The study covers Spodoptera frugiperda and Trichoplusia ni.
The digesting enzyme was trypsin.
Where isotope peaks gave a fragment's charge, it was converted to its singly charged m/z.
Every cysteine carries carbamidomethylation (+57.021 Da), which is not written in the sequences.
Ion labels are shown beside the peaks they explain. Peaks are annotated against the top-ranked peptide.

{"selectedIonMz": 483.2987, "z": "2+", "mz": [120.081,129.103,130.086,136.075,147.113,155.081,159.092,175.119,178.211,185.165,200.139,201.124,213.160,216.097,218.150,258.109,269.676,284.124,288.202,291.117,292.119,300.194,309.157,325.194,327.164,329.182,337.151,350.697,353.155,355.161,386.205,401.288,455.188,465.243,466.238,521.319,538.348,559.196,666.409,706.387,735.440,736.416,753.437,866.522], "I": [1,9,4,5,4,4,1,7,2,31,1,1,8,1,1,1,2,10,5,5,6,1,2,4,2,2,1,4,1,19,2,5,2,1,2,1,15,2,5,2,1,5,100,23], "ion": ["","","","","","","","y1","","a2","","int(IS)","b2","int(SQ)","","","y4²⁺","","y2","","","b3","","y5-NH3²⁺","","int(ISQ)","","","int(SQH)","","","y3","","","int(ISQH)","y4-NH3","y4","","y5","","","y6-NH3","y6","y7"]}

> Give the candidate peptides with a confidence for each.
VISQHLLR 0.99

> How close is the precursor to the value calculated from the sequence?
Calc. m/z 483.2982, error +1.1 ppm.

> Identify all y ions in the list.
y1, y2, y3, y4, y5, y6 and y7.

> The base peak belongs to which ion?
Ion y6 is the peak at m/z 753.437: the last 6 residues (SQHLLR), charge 1+.

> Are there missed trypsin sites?
Zero missed sites.